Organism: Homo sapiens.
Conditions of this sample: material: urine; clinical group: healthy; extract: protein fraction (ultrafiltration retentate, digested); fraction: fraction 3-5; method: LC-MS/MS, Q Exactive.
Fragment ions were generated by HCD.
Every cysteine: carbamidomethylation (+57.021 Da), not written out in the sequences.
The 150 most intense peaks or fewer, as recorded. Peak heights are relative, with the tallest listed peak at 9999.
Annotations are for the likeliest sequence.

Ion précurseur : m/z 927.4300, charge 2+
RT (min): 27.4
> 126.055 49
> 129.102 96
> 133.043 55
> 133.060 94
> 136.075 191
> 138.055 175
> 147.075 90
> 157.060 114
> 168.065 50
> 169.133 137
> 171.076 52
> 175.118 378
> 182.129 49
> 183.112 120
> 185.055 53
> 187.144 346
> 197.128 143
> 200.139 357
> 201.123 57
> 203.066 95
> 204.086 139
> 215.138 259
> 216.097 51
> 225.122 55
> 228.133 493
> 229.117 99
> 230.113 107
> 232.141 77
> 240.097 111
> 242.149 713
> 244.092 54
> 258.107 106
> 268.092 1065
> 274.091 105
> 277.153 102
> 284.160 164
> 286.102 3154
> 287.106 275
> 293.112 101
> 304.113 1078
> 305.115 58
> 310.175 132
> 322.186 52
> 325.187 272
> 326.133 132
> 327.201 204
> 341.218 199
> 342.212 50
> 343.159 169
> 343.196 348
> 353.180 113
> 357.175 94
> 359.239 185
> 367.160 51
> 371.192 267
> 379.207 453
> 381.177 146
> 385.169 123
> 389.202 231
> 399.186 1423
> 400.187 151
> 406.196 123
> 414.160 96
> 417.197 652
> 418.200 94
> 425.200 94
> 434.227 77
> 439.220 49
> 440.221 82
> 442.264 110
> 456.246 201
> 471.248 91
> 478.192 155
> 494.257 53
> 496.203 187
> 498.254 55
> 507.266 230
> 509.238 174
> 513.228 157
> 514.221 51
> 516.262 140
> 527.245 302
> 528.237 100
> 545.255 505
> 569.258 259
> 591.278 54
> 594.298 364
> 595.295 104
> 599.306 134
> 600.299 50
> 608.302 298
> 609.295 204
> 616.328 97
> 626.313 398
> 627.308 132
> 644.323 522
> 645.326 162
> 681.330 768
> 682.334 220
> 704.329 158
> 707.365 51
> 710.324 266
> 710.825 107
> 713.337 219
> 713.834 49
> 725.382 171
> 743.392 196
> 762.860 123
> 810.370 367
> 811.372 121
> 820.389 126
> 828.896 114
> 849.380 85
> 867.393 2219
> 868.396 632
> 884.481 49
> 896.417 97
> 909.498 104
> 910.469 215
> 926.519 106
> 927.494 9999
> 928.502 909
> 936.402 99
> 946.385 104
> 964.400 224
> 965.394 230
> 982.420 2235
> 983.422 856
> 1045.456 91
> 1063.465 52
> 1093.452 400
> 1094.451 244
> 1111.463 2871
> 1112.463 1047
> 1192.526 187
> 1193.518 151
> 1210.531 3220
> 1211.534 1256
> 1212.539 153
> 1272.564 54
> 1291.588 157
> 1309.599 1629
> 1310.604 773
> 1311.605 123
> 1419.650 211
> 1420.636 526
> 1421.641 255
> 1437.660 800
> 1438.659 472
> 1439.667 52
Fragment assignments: 185.055 b2-H2O | 187.144 TI-CO internal | 197.128 TI-H2O internal | 200.139 QV-CO internal | 201.123 VE-CO internal | 203.066 b2 | 215.138 TI internal | 216.097 SQ internal | 228.133 QV internal | 229.117 VE internal | 242.149 IQ internal | 286.102 b3-H2O | 287.106 b3-H2O iso1 | 304.113 b3 | 305.115 b3 iso1 | 322.186 y2 | 325.187 TIQ-H2O internal | 327.201 QVV internal | 341.218 IQV internal | 343.196 TIQ internal | 379.207 y3 | 389.202 a4 | 399.186 b4-H2O | 400.187 b4-H2O iso1 | 417.197 b4 | 418.200 b4 iso1 | 425.200 y8-H2O²⁺ | 442.264 TIQV internal | 456.246 QVVE internal | 507.266 y4 | 527.245 b5-H2O | 545.255 b5 | 594.298 y5 | 616.328 a6 | 626.313 b6-H2O | 644.323 b6 | 645.326 b6 iso1 | 681.330 y6 | 682.334 y6 iso1 | 710.324 y13-H2O²⁺ | 710.825 y13-H2O²⁺ iso1 | 725.382 b7-H2O | 743.392 b7 | 810.370 y7 | 811.372 y7 iso1 | 849.380 y8-H2O | 867.393 y8 | 868.396 y8 iso1 | 965.394 y9-NH3 | 982.420 y9 | 983.422 y9 iso1 | 1093.452 y10-H2O | 1094.451 y10-H2O iso1 | 1111.463 y10 | 1112.463 y10 iso1 | 1192.526 y11-H2O | 1210.531 y11 | 1211.534 y11 iso1 | 1212.539 y11 iso2 | 1291.588 y12-H2O | 1309.599 y12 | 1310.604 y12 iso1 | 1311.605 y12 iso2 | 1419.650 y13-H2O | 1420.636 y13-NH3 | 1421.641 y13-NH3 iso1 | 1437.660 y13 | 1438.659 y13 iso1 | 1439.667 y13 iso2
Best hit: DSTIQVVEN(+0.98)GESSQGRF
Match confidence: 99%
PTMs: deamidation on N9 | Calculated mass: 1852.8439 Da | Matched intensity: 64% | Measured neutral mass: 1852.845 Da | Order not shown by the fragments: D1-S2, R16-F17